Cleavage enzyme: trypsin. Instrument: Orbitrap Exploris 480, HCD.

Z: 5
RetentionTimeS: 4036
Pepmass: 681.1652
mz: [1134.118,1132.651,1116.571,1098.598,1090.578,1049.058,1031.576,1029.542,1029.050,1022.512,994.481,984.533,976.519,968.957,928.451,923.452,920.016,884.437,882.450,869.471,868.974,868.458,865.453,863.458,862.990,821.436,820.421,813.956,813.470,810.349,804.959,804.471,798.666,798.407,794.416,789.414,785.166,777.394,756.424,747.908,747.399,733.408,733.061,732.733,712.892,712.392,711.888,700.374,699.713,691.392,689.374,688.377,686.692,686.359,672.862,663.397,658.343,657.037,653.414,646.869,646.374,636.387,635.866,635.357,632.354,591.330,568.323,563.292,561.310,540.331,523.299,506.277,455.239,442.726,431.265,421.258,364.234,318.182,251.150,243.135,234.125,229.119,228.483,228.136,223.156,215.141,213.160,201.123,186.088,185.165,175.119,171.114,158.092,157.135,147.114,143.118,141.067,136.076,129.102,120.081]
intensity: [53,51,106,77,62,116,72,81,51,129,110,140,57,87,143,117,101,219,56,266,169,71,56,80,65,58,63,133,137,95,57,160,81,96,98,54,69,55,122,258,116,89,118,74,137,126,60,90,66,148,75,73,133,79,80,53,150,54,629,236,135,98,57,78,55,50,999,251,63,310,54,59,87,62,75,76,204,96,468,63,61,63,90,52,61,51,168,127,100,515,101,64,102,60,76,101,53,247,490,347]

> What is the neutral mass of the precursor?
With 1.00728 as the proton mass, (m/z − 1.00728) × 5 = 3400.790 Da.

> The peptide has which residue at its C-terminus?
R = arginine.

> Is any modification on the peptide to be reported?
None to report.

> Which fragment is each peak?
- 175.119: y1 +R
- 506.277: y4 +PFS
- 563.292: y5 +G
- 691.392: y6 +K
- 804.471: y7 +L
- 1132.651: y11
- 635.357: y12++ +H
- 813.470: y15++ +DLK
- 862.990: y16++ +V
- 920.016: y17++ +N
- 984.533: y18++ +E
- 1049.058: y19++ +E
- 699.713: y19+++
- 1098.598: y20++ +V
- 732.733: y20+++
- 1134.118: y21++ +A
- 756.424: y21+++
- 213.160: b2 +VI
- 1022.512: b9
- 158.092: y1-NH3
- 804.959: y15-NH3++
- 994.481: b18-NH3++
- 185.165: a2
- 228.136: GAV internal
- 120.081: F immonium
- 733.061: y20+++ iso1

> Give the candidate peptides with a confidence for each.
VIEVSHWGNIAVEENVDLKHTGAVLKGPFSR
Match confidence: 0.99
Lower-ranked matches: n/a

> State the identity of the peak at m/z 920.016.
m/z 920.016: y17++, the last 17 residues (NVDLKHTGAVLKGPFSR), charge 2+.

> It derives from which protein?
Dolichyl-diphosphooligosaccharide--protein glycosyltransferase subunit 1 (RPN1, P04843), residues 233 to 263.

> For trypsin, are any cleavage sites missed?
2 missed, following K19 and K26.

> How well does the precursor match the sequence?
+0.1 ppm, based on a calculated m/z of 681.1651.